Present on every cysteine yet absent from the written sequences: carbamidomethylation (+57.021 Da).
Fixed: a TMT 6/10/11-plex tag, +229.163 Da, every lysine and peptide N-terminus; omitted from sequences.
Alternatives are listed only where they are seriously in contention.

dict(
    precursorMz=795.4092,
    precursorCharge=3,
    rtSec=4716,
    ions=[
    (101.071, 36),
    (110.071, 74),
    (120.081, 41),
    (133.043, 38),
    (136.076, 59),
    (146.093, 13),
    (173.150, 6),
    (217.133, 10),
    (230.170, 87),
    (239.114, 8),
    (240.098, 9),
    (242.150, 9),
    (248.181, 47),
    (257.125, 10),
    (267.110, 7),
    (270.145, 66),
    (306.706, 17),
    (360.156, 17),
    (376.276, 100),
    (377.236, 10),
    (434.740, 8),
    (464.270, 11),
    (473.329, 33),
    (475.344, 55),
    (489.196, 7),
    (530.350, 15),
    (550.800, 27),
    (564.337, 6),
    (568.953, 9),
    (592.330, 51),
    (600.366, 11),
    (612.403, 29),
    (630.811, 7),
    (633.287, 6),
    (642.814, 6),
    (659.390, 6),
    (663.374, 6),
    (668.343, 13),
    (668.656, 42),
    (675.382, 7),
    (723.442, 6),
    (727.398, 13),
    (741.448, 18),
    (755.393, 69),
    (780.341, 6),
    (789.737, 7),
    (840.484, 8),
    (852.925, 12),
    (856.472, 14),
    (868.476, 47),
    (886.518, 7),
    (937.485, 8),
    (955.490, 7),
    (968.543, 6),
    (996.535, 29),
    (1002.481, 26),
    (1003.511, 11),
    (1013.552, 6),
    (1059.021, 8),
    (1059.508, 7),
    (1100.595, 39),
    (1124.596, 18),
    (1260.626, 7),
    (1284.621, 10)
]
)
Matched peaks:
imm. Q 101.071
imm. H 110.071
imm. F 120.081
imm. C(cam) 133.043
imm. Y 136.076
tag ion 230.170
internal EH-CO 239.114
internal LQ 242.150
internal QQ 257.125
internal EH 267.110
y3²⁺ 306.706
internal PFD 360.156
y1 376.276
b1 377.236
b2 464.270
y2 475.344
internal PFDE 489.196
y7²⁺ 550.800
a3 564.337
b3 592.330
y3 612.403
y8²⁺ 630.811
y4-H2O 723.442
a4 727.398
y4 741.448
b4 755.393
parent-NH3³⁺ 789.737
a5 840.484
y5 856.472
b5 868.476
a6 968.543
b6 996.535
y7 1100.595
b7 1124.596
y8 1260.626
b8 1284.621
Candidate: FSQYLQQCPFDEHVK 99%
Modified residues: only the fixed ones
Chemical formula: C103[13C]8H164N24[15N]2O30S
Mass error: +0.9 ppm
Cleavages seen: 13 of 14
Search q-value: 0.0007
Precursor neutral mass: 2383.206 Da
Termini: one end was not made by the enzyme
Order taken from the database: P9-F10

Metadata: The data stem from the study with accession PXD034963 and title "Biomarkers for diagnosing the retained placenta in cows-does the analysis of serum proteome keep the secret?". The sample under study is from Bos taurus. The study asked whether the serum proteome of dairy cows reveals biomarkers of retained placenta. Serum collected 12-24 h after calving from 9 cows with retained placenta and 6 with physiologic puerperium was compared by TMT-labelled LC-MS/MS, with each run holding five samples plus a pooled internal standard. Experimental condition: material: serum; time: 12-24 h after calving; mixed groups: retained placenta and physiologic puerperium samples plus pooled internal standard. The digestion used trypsin. The experiment used Q Exactive as its mass spectrometer.